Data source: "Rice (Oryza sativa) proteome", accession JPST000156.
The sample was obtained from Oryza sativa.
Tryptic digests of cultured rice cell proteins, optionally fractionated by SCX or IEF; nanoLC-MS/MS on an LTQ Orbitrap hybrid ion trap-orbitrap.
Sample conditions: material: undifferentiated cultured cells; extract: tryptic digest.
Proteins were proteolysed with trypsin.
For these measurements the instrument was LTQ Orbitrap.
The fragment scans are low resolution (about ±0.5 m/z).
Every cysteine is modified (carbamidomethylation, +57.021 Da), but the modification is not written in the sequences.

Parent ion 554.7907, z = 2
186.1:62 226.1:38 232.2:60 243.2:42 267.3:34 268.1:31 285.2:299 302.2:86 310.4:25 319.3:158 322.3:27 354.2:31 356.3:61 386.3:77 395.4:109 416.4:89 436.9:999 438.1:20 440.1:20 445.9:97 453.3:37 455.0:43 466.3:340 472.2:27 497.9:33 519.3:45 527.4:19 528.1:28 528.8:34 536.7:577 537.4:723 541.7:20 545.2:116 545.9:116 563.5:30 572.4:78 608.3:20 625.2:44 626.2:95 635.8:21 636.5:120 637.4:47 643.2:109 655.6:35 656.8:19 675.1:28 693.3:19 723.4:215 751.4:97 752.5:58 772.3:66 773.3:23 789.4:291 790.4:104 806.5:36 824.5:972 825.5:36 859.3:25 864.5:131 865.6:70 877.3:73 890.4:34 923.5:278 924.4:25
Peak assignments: 186.1 b2, 232.2 y2, 267.3 b3-18, 285.2 b3, 302.2 y3-17, 319.3 y3, 386.3 b4, 466.3 y4, 497.9 y10^2, 519.3 y5-18, 537.4 y5, 545.9 precursor-18^2, 572.4 b6, 636.5 y6, 637.4 y6 iso1, 643.2 b7, 723.4 y7, 806.5 y8-18, 824.5 y8, 825.5 y8 iso1, 923.5 y9, 924.4 y9 iso1
Potential peptides:
- NAVTSVAFSGR	99%
Mods: none
Elemental formula: C47H77N15O16
Monoisotopic mass: 1107.5673 Da
Precursor error: -0.4 ppm
Share of listed intensity explained: 51%
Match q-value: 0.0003
Measured neutral mass: 1107.567 Da